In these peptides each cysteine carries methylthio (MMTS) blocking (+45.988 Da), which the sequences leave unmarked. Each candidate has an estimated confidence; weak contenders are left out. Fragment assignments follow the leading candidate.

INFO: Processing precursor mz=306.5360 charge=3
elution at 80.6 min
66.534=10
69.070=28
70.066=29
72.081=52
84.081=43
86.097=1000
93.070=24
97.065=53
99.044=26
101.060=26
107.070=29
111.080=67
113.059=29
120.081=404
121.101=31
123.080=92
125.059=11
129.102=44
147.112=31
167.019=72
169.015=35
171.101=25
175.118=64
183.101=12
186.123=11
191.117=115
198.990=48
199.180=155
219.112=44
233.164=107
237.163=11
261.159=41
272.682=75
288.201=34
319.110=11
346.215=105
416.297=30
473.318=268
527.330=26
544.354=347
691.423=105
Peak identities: 147.112 y1 | 473.318 y4 | 237.163 y4²⁺ | 544.354 y5 | 272.682 y5²⁺ | 261.159 b2 | 129.102 y1-H2O | 186.123 y2-H2O | 527.330 y5-NH3 | 233.164 a2 | 84.081 Imm-K-NH3 | 86.097 Imm-L/I | 120.081 Imm-F
Assignment: IFIAIRGK
Conf.: very strong
Calculated mass: 916.5858 Da | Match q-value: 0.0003 | Source protein: Damage response protein 1 (DAP1, Q12091) | Precursor neutral mass: 916.586 Da | Order taken from the database: I1-F2, I5-G7

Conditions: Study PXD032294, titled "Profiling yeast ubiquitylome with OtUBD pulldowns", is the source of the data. Species of origin: Saccharomyces cerevisiae. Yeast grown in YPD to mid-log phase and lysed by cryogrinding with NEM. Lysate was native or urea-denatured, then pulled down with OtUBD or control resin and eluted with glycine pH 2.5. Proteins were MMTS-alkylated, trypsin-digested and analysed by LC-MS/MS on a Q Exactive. The proteins underwent trypsin digestion. Instrument for these spectra: Q Exactive.